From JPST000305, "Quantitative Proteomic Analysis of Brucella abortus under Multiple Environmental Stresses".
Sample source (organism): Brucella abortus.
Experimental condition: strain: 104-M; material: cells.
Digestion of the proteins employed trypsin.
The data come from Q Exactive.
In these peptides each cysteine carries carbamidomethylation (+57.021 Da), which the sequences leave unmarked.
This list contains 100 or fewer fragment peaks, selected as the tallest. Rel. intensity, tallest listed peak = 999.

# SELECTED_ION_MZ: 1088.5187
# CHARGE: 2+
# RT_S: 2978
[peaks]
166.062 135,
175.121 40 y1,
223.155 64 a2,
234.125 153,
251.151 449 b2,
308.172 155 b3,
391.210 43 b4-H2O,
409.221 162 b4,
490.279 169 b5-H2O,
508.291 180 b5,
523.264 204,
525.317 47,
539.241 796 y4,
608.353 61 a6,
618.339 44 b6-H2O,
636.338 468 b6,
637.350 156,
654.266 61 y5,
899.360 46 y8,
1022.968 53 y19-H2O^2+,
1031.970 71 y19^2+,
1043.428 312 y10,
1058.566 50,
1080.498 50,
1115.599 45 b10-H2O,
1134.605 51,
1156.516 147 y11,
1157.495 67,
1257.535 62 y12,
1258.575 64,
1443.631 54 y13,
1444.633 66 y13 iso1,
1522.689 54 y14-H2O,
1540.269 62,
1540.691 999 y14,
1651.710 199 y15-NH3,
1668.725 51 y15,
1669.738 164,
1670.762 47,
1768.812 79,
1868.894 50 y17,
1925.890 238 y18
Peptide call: IHGTVQPWTIGSSASN[+0.9840]GCFR
Conf.: 99%
Other possibilities: nothing close
Modifications: deamidation on N16 | Calculated monoisotopic mass: 2175.0167 Da | Error: +2.8 ppm | Intensity explained: 79% | Backbone bonds with an ion: 14 of 19 | Measured neutral mass: 2175.023 Da